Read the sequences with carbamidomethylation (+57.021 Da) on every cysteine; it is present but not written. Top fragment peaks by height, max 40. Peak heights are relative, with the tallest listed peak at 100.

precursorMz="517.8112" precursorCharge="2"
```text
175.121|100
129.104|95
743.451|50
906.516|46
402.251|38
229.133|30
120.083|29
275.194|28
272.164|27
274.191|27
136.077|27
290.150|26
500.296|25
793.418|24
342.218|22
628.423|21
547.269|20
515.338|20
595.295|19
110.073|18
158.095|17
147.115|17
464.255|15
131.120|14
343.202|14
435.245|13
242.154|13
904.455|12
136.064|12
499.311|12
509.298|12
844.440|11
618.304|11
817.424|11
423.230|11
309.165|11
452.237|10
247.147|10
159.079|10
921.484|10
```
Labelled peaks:
  175.121 y1
  743.451 y7
  906.516 y8
  402.251 y4
  136.077 imm. Y
  628.423 y6
  515.338 y5
  158.095 y1-NH3
  509.298 p-NH3^2+
Candidates, best first:
#1 KYDLIAVGR, 0.98
Modified residues: none
Precursor error: +15.3 ppm
Explained intensity: 35%
Bonds covered: 6 of 8
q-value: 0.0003
Protein: 5-dehydro-2-deoxygluconokinase (iolC, A0A1D2KH85)
Taxon: Brochothrix thermosphacta
Neutral mass: 1033.608 Da

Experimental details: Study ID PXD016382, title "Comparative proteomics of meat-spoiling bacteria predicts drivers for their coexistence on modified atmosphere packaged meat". Conditions of this sample: material: bacterial cells; medium: meat simulation medium; time: exponential growth phase. The protein sample was treated with trypsin for digestion. Instrument used: Q Exactive HF-X. Fragmentation used: HCD.